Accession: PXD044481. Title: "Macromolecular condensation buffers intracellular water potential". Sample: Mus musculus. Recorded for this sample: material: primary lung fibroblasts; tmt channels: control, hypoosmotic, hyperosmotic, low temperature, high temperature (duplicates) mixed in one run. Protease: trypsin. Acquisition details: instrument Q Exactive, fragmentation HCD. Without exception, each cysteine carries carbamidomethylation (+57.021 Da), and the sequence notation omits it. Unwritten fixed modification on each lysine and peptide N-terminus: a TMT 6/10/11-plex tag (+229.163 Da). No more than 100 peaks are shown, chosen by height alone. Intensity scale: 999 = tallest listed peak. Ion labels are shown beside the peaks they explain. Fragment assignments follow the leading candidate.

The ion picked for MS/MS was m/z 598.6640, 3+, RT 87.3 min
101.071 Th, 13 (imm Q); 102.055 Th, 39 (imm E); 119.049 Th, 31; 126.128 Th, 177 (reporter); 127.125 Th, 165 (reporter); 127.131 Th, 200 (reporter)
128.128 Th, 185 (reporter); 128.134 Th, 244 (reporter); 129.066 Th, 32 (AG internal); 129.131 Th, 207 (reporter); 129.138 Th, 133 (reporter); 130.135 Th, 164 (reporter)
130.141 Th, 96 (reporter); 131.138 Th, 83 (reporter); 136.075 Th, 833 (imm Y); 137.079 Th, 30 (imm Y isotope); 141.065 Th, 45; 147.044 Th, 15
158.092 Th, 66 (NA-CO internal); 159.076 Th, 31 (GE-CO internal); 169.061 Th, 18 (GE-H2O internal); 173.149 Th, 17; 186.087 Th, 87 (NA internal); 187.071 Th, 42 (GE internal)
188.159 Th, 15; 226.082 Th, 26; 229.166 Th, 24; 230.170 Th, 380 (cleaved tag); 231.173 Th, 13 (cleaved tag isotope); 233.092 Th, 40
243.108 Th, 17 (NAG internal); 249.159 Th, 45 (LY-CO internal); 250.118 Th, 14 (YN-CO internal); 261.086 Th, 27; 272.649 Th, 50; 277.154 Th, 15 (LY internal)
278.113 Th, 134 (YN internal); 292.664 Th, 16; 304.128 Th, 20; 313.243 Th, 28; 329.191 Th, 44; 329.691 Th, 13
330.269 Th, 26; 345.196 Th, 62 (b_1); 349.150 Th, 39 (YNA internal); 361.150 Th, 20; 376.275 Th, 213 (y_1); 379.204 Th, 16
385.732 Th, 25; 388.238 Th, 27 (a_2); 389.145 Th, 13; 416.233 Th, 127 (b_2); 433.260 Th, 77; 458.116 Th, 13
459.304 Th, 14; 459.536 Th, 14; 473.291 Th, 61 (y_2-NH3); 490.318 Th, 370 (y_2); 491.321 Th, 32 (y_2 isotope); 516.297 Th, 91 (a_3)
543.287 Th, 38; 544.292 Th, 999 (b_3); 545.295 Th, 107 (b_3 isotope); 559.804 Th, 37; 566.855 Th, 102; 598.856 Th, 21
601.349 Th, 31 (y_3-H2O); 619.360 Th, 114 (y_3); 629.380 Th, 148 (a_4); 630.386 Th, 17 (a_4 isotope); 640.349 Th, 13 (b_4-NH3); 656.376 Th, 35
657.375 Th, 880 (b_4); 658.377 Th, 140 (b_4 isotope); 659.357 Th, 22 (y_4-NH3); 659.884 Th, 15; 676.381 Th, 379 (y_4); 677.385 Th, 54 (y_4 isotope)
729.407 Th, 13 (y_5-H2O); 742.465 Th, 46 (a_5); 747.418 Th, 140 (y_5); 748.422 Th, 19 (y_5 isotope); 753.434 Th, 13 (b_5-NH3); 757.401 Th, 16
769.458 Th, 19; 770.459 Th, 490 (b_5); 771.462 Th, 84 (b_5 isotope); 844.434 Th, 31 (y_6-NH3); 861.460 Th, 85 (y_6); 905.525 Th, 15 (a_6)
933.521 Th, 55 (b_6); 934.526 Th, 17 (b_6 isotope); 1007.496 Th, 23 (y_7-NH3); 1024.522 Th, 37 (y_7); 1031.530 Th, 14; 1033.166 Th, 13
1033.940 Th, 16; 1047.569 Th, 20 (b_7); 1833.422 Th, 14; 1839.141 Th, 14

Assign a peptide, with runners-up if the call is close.
* DAQILYNAGENK, probability 99%

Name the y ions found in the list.
y1, y2, y3, y4, y5, y6 and y7.